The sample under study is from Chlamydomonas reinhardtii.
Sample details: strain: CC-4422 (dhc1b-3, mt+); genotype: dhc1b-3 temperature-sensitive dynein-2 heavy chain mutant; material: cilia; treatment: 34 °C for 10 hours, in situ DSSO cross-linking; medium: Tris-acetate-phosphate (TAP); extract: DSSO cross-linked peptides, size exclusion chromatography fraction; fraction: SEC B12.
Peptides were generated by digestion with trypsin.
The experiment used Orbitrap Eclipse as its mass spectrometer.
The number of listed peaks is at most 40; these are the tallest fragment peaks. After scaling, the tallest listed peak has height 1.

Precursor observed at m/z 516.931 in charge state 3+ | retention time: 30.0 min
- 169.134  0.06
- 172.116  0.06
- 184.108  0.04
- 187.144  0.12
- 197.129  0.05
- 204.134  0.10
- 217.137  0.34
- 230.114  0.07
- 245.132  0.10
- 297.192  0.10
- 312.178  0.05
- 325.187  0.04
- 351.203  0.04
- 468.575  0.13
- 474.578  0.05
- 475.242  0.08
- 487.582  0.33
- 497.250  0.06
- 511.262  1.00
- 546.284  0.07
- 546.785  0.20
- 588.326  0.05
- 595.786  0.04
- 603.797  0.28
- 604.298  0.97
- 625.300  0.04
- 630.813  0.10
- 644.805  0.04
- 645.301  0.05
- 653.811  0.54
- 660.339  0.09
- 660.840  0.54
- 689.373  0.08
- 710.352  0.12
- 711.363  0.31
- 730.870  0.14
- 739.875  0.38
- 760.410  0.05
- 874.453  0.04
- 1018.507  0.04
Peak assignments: y2 +GK 204.134, y3 +F 351.203, y9++ 546.284, y10++ +D 603.797, y11++ +I 660.339, b3 +AGT 230.114, b4-H2O 325.187
Possible sequences:
#1 AGTIDVQRNENFGK [90%]
PTMs: none
Molecular formula: C65H105N21O23
Monoisotopic mass: 1547.7692 Da
Explained intensity: 10%
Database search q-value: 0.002
Precursor neutral mass: 1547.771 Da
Residues whose order the peaks leave open: A1-T3, V6-N11, G13-K14
Likely interfering peptide: MLGGSSGSNATLYHR/3 at m/z 517.58, with b2 245.132, y2 312.178, y3 475.242, y4 588.326, y5 689.373, y6 760.410, y7 874.453, y9 1018.507